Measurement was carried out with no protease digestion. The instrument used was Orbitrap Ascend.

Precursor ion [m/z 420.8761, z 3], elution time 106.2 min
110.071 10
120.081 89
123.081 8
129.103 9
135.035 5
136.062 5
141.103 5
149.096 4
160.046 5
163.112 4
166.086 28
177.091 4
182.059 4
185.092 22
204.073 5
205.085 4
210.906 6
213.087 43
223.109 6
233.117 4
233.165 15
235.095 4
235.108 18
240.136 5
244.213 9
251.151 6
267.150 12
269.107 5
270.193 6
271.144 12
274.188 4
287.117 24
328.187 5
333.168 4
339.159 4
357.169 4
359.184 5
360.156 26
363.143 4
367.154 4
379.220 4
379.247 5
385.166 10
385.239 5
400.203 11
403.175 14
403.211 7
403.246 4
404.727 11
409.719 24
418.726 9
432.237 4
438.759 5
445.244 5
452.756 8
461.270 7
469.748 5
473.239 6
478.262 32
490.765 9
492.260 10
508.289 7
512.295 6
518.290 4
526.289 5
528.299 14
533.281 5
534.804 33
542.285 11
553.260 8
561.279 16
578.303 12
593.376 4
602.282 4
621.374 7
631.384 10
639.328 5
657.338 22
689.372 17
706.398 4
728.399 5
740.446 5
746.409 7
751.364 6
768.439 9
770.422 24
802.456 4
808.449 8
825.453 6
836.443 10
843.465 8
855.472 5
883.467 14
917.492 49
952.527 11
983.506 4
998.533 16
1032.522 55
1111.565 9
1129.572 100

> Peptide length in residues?
It has 10 residues.

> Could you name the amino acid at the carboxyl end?
Methionine (M)

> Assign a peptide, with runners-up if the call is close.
{"MPDFLEKLHM": 0.99}

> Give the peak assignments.
  287.12 y2
  400.20 y3
  528.30 y4
  657.34 y5
  770.42 y6
  917.49 y7
  1032.52 y8
  1129.57 y9
  1111.57 b9
  269.11 y2-H2O
  639.33 y5-H2O
  360.16 int. PDF
  379.25 int. KLH
  473.24 int. PDFL
  508.29 int. EKLH
  602.28 int. PDFLE
  110.07 imm H
  120.08 imm F

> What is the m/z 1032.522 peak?
The ion y8 gives the peak at m/z 1032.522; it corresponds to the last 8 residues (DFLEKLHM), charge 1+.

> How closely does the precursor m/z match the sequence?
Calculated m/z: 420.8754; error: +1.8 ppm.

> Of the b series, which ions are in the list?
b9.